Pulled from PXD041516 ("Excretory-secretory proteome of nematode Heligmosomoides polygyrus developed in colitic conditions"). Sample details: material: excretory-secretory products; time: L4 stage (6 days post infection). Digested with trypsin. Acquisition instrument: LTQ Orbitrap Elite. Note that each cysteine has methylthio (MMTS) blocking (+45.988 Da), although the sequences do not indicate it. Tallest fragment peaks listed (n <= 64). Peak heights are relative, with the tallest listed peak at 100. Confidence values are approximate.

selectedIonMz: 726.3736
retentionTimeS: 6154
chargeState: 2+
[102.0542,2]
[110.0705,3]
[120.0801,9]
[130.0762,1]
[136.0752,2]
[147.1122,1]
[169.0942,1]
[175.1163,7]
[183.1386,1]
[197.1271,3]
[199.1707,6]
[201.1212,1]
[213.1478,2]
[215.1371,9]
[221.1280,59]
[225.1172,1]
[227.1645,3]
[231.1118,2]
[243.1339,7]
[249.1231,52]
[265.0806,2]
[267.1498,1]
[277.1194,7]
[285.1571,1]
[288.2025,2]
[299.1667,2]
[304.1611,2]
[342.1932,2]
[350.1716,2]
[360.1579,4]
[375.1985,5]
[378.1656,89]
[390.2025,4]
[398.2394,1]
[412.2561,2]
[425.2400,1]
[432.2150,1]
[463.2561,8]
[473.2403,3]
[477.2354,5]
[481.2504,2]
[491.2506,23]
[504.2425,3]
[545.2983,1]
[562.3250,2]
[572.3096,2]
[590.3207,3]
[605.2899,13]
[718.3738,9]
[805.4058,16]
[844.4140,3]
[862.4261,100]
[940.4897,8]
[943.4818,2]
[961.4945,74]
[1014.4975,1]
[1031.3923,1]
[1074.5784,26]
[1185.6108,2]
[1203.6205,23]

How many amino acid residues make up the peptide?
Length: 13 residues.

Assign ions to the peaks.
y1 +R at 175.1163 | y2 +E at 304.1611 | y3 +A at 375.1985 | y4 +E at 504.2425 | y5 +T at 605.2899 | y6 +L at 718.3738 | y7 +S at 805.4058 | y8 +G at 862.4261 | y9 +V at 961.4945 | y9^2 at 481.2504 | y10 +I at 1074.5784 | y11 +E at 1203.6205 | b2 +TF at 249.1231 | b3 +E at 378.1656 | b4 +I at 491.2506 | b5 +V at 590.3207 | y8-H2O at 844.4140 | y9-H2O at 943.4818 | y11-H2O at 1185.6108 | b2-H2O at 231.1118 | b3-H2O at 360.1579 | b4-H2O at 473.2403 | b5-H2O at 572.3096 | a2 at 221.1280 | a3 at 350.1716 | a4 at 463.2561 | a5 at 562.3250 | LT-H2O internal at 197.1271 | SL internal at 201.1212 | LT internal at 215.1371 | EI internal at 243.1339 | FE internal at 277.1194 | FEI internal at 390.2025 | immonium E at 102.0542 | immonium F at 120.0801

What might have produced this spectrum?
TFEIVGSLTEAER
Est. probability: 99%

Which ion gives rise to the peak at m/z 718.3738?
What appears at m/z 718.3738 is y6, namely the last 6 residues (LTEAER), charge 1+.

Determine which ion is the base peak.
The identity of the m/z 862.4261 peak is y8: the last 8 residues (GSLTEAER), charge 1+.

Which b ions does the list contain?
b2, b3, b4 and b5.